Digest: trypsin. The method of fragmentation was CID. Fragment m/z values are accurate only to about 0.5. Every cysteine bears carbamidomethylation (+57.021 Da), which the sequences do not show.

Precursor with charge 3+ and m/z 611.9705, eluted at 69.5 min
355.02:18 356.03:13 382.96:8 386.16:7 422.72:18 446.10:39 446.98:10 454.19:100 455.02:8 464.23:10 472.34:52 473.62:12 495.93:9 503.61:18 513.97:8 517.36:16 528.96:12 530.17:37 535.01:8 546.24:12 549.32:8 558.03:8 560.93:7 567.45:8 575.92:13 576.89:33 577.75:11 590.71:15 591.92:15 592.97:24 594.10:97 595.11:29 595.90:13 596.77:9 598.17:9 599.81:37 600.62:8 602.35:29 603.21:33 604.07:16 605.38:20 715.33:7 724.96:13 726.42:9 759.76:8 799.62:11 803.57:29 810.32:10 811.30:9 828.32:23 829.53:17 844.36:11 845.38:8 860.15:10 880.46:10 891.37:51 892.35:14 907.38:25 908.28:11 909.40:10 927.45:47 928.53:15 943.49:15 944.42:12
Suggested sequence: LMGDLGQIVPM[Oxidation]NYNPR - 0.75; LM[Oxidation]GDLGQIVPMNYNPR - 0.10
Peak assignments (top candidate): 454.19: y7++, 927.45: b9, 530.17: b5, 907.38: y7, 828.32: b8, 503.61: y8++ or b10-H2O++, 928.53: b9 iso1, 724.96: b13++, 908.28: y7 iso1, 464.23: b9++, 810.32: y6, 549.32: y4, 386.16: y3, 715.33: b7